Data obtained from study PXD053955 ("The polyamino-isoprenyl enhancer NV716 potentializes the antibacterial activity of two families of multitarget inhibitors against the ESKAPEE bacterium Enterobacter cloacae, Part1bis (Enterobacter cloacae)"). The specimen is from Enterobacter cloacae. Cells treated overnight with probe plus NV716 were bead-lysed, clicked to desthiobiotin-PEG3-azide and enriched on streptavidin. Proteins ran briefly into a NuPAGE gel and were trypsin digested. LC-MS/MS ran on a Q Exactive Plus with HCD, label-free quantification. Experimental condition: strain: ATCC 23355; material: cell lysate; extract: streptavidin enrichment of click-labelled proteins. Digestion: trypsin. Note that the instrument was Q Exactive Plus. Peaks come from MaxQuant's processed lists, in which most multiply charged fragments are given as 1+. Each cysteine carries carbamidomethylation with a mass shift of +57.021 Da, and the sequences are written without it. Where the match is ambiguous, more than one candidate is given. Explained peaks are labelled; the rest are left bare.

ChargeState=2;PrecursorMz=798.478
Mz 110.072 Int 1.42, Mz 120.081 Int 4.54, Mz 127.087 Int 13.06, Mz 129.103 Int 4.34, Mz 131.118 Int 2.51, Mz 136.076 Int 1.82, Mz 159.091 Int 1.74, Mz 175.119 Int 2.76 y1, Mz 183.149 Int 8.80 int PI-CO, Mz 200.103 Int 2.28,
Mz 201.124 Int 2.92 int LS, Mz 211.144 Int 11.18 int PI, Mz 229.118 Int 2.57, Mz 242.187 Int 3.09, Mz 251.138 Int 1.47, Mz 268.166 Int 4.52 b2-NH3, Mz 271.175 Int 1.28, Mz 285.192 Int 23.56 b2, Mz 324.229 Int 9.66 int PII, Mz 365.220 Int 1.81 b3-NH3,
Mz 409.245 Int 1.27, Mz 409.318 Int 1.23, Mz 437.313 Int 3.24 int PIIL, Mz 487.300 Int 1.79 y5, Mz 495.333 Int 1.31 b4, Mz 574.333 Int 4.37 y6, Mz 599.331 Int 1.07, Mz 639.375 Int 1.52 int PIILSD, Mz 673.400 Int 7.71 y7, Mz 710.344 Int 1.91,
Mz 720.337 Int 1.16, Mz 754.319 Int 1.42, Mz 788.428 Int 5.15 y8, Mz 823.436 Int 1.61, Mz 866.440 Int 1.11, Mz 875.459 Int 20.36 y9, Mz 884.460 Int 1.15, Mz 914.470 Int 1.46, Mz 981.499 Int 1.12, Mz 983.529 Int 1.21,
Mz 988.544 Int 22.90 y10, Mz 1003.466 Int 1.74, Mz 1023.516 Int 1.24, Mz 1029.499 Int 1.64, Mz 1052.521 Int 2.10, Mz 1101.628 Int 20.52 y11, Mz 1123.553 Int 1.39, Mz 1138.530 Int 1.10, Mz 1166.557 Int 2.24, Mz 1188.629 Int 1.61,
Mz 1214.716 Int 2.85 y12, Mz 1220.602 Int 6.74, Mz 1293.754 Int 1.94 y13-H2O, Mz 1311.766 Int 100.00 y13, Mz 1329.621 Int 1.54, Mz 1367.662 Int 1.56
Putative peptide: LK[Carbamyl]PIILSDVSGALAR [probable]
Elemental formula: C71H126N20O21; Explained intensity: 77%; Species: Enterobacter cloacae